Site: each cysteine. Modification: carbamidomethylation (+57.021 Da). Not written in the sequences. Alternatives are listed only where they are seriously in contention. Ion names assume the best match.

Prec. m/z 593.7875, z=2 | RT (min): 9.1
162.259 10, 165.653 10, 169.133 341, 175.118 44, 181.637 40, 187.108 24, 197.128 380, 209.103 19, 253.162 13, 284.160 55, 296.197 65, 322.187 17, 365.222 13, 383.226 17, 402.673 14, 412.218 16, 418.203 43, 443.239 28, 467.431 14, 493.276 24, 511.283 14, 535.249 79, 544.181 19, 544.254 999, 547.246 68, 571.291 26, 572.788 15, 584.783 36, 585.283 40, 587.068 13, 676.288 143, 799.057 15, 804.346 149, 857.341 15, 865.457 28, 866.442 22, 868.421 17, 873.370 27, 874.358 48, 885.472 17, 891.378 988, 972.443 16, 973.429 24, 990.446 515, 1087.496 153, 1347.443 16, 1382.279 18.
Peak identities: {"544.254": "y9++", "891.378": "y7+", "990.446": "y8+", "197.128": "b2+", "169.133": "a2+", "1087.496": "y9+", "804.346": "y6+", "676.288": "y5+", "535.249": "y9-H2O++", "547.246": "y4+", "296.197": "b3+", "284.160": "PVS internal", "874.358": "y7-NH3+", "175.118": "y1+", "418.203": "y3+", "585.283": "p-H2O++ isotope", "584.783": "p-H2O++", "873.370": "y7-H2O+", "493.276": "b5-H2O+", "187.108": "VS internal", "383.226": "b4+", "972.443": "y8-H2O+", "412.218": "PVSQ internal", "402.673": "y6++", "511.283": "b5+"}
Proposed sequence: VPVSQEENER
Estimated probability: 99%
Chemical formula: C48H79N15O20
Theoretical neutral mass: 1185.5626 Da
Intensity explained: 91%
Bond coverage: 8 of 9
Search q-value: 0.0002
From protein: Vacuolar transporter chaperone complex subunit 2 (VTC2, P43585)
Protein positions: 594-603
Taxon: Saccharomyces cerevisiae
Neutral mass: 1185.560 Da
Cleavage: one end was not made by the enzyme

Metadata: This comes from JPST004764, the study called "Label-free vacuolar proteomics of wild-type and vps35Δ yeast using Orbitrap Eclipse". Material from Saccharomyces cerevisiae was analysed. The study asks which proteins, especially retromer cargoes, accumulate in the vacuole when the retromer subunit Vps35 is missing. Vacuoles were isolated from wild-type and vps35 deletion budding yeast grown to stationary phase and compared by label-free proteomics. Sample conditions: strain: BY4741; material: isolated vacuoles; genotype: vps35 deletion; time: stationary phase. Proteolysis was carried out with trypsin. Peptides were fragmented with HCD and the spectra were recorded on Orbitrap Eclipse.